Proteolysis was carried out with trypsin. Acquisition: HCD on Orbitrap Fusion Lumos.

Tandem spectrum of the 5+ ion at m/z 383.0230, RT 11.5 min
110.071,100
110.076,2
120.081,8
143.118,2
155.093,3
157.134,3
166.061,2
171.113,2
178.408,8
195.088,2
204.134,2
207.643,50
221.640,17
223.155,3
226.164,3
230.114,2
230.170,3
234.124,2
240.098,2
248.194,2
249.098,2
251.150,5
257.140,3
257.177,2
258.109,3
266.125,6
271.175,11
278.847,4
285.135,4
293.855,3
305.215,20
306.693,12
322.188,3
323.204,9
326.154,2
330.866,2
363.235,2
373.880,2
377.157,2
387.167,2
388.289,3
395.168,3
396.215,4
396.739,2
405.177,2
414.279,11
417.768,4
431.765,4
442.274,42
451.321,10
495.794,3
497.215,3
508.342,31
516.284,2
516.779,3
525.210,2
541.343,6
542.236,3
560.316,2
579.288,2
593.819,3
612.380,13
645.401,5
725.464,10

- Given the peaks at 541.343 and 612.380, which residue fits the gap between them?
  The observed gap, 71.037, agrees with the residue mass of alanine (A), 71.037.

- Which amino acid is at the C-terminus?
  The residue is lysine (K).

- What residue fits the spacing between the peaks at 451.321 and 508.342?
  Between the peaks lies a gap of 57.021, matching glycine (G), for which the residue mass is 57.021.

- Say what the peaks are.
  451.321 [y1]; 226.164 [y1++]; 508.342 [y2]; 645.401 [y3]; 323.204 [y3++]; 396.739 [y4++]; 593.819 [y7++]; 396.215 [y7+++]; 442.274 [b1]; 221.640 [b1++]; 541.343 [b2]; 271.175 [b2++]; 612.380 [b3]; 306.693 [b3++]; 725.464 [b4]; 363.235 [b4++]; 431.765 [b5++]; 495.794 [b6++]; 330.866 [b6+++]; 560.316 [b7++]; 373.880 [b7+++]; 516.284 [y6-H2O++]; 516.779 [y6-NH3++]; 414.279 [a1]; 143.118 [VA-CO internal]; 171.113 [VA internal]; 195.088 [HG internal]; 223.155 [LH-CO internal]; 230.114 [QE-CO internal]; 240.098 [QE-H2O internal]; 251.150 [LH internal]; 257.140 [FH-CO internal]; 258.109 [QE internal]; 266.125 [HQ internal]; 285.135 [FH internal]; 322.188 [ALH internal]; 377.157 [HQE-H2O internal]; 387.167 [QEF-H2O internal]; 395.168 [HQE internal]; 405.177 [QEF internal]; 542.236 [HQEF internal]; 110.071 [Imm-H]; 120.081 [Imm-F]; 305.215 [whole tag]

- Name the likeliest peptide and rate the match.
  {"[TMTpro]-HVALHQEFHGK[TMTpro]": 0.99}

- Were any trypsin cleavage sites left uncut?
  None were missed.

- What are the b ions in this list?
  b1, b2, b3, b4, b5, b6 and b7.

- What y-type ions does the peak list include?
  y1, y2, y3, y4 and y7.

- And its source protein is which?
  Protein FMC1 homolog (FMC1, Q96HJ9), residues 76 to 86.